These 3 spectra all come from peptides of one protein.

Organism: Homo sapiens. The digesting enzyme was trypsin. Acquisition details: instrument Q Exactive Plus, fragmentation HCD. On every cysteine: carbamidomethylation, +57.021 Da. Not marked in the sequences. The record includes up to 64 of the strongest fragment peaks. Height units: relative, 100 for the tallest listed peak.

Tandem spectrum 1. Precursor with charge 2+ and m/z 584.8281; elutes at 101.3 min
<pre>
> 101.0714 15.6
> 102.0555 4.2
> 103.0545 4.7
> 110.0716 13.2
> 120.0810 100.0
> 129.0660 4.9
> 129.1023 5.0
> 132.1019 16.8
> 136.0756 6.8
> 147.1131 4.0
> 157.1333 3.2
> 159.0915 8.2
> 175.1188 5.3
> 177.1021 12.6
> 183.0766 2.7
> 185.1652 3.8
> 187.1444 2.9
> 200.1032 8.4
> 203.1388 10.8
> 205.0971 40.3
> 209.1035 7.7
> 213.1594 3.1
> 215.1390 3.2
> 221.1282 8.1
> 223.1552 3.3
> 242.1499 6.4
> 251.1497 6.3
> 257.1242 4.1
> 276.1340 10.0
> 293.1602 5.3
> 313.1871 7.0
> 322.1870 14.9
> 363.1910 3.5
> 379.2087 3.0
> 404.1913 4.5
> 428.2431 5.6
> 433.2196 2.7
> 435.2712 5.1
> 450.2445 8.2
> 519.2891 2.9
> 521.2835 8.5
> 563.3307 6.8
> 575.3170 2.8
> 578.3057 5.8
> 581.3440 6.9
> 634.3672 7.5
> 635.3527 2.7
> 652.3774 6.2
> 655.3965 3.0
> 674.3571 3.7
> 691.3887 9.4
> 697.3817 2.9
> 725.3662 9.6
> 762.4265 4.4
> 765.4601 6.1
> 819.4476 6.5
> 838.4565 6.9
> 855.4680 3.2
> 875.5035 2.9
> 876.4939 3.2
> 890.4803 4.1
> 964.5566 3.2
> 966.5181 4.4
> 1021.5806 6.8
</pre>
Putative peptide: FGAQLAHIQAL
Certainty: confident
Could also be: -
Fragment matches:
y1	132.1019
y2	203.1388
y5	581.3440
y6	652.3774
y7	765.4601
y9	964.5566
y10	1021.5806
b2	205.0971
b3	276.1340
b4	404.1913
b7	725.3662
b7++	363.1910
b8	838.4565
b9	966.5181
y3-H2O	313.1871
y6-NH3	635.3527
y8-NH3	876.4939
a2	177.1021
a7	697.3817
int(GA)	129.0660
int(AQ)	200.1032
int(AH)	209.1035
int(HI-CO)	223.1552
int(QL)	242.1499
int(HI)	251.1497
int(GAQ)	257.1242
int(LAH)	322.1870
int(HIQ)	379.2087
int(LAHI)	435.2712
int(QLAH)	450.2445
imm(Q)	101.0714
imm(H)	110.0716
imm(F)	120.0810

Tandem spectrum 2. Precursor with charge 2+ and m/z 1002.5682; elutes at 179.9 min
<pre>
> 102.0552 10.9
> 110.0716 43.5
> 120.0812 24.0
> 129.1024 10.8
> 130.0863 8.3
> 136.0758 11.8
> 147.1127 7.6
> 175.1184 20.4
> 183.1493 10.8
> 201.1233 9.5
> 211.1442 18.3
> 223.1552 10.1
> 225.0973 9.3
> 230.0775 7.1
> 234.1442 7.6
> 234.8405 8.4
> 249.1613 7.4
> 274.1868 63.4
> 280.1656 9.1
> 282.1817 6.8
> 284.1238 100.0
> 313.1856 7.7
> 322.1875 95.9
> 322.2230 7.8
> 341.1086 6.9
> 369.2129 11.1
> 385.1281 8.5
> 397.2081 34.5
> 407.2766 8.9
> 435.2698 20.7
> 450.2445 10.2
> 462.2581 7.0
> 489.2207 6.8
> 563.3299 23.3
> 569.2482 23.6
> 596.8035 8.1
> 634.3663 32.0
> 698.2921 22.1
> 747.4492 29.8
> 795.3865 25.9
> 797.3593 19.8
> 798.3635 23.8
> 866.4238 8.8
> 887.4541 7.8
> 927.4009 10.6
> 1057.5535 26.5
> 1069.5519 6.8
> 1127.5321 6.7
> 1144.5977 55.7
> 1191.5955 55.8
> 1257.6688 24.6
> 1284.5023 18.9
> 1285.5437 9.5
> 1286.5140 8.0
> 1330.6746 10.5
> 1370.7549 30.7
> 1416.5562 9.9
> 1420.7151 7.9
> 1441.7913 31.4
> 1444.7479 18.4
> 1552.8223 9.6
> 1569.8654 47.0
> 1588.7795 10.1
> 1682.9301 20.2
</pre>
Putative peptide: LAHIQALISGIEAQLGDVR
Certainty: confident
Could also be: -
Fragment matches:
y1	175.1184
y2	274.1868
y8	887.4541
y10	1057.5535
y11	1144.5977
y12	1257.6688
y13	1370.7549
y14	1441.7913
y15	1569.8654
y16	1682.9301
b3	322.1875
b4	435.2698
b5	563.3299
b6	634.3663
b7	747.4492
y15-NH3	1552.8223
a4	407.2766
int(IS)	201.1233
int(IQA)	313.1856
int(AHIQ)	450.2445
imm(E)	102.0552
imm(H)	110.0716

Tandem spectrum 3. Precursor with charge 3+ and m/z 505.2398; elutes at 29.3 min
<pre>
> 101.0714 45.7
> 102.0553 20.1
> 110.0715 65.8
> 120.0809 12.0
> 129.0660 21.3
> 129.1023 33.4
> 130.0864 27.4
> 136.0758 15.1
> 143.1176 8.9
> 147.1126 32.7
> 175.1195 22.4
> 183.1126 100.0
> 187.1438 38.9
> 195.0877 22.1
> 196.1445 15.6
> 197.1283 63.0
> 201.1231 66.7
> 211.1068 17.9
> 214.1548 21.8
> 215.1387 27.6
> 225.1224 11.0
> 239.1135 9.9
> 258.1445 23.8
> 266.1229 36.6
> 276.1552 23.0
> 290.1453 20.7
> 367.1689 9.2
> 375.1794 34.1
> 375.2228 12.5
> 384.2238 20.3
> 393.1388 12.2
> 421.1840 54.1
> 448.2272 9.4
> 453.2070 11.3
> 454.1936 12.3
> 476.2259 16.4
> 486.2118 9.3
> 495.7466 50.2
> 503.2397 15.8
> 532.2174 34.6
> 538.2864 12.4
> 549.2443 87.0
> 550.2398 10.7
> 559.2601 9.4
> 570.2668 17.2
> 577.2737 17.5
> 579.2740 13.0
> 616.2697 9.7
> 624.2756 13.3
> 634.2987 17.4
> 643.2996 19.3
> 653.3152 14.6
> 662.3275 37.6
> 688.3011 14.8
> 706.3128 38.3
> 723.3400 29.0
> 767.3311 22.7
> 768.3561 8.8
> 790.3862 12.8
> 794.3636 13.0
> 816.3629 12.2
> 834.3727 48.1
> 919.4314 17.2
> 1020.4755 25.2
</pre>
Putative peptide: EVAGHTEQLQMS[+27.9949]R
Certainty: probable
Could also be: -
Fragment matches:
y1	175.1195
y2	290.1453
y3	421.1840
y4	549.2443
y5	662.3275
y6	790.3862
y7	919.4314
y8	1020.4755
y9++	579.2740
y11++	643.2996
y4-NH3	532.2174
y4-H2O++	266.1229
y9-H2O++	570.2668
y11-H2O++	634.2987
b2-H2O	211.1068
b5-H2O	476.2259
b6-H2O	577.2737
b7-H2O	706.3128
b8-H2O	834.3727
a1	102.0553
a2	201.1231
int(AG)	129.0660
int(GH)	195.0877
int(HT)	239.1135
int(AGHT)	367.1689
imm(Q)	101.0714
imm(H)	110.0715

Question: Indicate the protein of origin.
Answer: Keratin, type I cytoskeletal 19 (KRT19, P08727).

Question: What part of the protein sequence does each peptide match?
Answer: EVAGHTEQLQMSR (281-293), FGAQLAHIQAL (331-341), LAHIQALISGIEAQLGDVR (335-353).

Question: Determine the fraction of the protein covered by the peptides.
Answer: 36 of 400 residues; coverage 9%.